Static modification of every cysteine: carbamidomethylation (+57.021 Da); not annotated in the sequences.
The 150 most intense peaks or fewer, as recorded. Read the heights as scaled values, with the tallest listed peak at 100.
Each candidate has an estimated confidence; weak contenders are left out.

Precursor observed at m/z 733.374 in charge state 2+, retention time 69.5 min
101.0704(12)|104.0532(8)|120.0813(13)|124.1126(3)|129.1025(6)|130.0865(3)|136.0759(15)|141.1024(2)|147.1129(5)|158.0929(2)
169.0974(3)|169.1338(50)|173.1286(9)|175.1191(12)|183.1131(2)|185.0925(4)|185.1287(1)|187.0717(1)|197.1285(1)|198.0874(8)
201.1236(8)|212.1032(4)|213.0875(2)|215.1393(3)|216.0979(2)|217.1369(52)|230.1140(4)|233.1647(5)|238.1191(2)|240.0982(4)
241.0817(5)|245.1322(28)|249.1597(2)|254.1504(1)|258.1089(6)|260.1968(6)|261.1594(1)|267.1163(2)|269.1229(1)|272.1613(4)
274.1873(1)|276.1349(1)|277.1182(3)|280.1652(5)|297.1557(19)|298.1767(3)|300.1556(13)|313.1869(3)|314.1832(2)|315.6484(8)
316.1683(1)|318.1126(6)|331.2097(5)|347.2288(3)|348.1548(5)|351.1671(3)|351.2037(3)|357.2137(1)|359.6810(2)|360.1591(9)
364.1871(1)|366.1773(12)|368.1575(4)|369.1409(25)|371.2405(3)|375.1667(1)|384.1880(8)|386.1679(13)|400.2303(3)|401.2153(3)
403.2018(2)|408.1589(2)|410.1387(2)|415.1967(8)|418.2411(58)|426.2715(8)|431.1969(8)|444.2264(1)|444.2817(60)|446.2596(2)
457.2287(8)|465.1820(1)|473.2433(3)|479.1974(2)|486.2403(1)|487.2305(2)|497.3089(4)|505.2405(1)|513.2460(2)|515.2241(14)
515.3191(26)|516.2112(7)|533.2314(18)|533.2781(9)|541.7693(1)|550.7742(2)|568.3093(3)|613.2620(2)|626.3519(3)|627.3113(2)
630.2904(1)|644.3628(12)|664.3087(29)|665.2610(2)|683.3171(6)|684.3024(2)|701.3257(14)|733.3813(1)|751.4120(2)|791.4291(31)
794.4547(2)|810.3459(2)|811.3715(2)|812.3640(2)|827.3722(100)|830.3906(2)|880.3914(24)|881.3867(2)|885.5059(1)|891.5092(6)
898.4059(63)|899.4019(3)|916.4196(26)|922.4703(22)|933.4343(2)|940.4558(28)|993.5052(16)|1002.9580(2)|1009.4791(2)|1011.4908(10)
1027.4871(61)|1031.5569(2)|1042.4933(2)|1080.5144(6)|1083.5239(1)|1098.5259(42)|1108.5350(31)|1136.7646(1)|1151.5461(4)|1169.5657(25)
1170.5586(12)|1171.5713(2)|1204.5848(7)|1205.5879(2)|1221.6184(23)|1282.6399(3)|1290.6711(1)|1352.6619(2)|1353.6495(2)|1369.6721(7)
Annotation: 104.0532 (Imm-M) | 120.0813 (Imm-F) | 129.1025 (y1-H2O) | 130.0865 (y1-NH3) | 147.1129 (y1) | 217.1369 (a2) | 245.1322 (b2) | 260.1968 (y2) | 280.1652 (int(PSI-H2O)) | 298.1767 (int(PSI)) | 300.1556 (int(LDA)) | 318.1126 (int(DAM)) | 347.2288 (y3) | 348.1548 (int(FEA)) | 360.1591 (int(MLD)) | 408.1589 (int(MFE)) | 426.2715 (y4-H2O) | 431.1969 (int(MLDA)) | 444.2817 (y4) | 465.1820 (int(DAMF)) | 473.2433 (b4) | 479.1974 (int(AMFE)) | 497.3089 (y5-H2O) | 515.3191 (y5) | 626.3519 (y6-H2O) | 644.3628 (y6) | 791.4291 (y7) | 922.4703 (y8) | 993.5052 (y9) | 1108.5350 (y10) | 1204.5848 (y11-NH3) | 1205.5879 (y11-NH3 isotope) | 1221.6184 (y11) | 1352.6619 (y12)
Match: LMLDAMFEAPSIK (very high, 99%)
Formula: C66H108N14O19S2
Matched intensity: 31%
Bond coverage: 12 of 12
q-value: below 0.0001
Measured neutral mass: 1464.733 Da
Likely also present: QEQFPAQSLAASLYMDSGVR, 3+, precursor 733.36. Ions: 175.1191 (y1) | 258.1089 (b2) | 274.1873 (y2) | 331.2097 (y3) | 386.1679 (b3) | 418.2411 (y4) | 533.2314 (b4) | 630.2904 (b5) | 664.3087 (y6) | 701.3257 (b6) | 827.3722 (y7) | 916.4196 (b8) | 940.4558 (y8) | 1027.4871 (y9) | 1098.5259 (y10) | 1169.5657 (y11) | 1171.5713 (b11) | 1282.6399 (y12) | 1369.6721 (y13)

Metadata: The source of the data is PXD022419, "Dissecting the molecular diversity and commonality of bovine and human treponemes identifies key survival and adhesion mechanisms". Conditions of this sample: organism: Treponema phagedenis; material: cell pellet. The peptides come from proteins digested with trypsin. The instrument in this experiment was Q Exactive.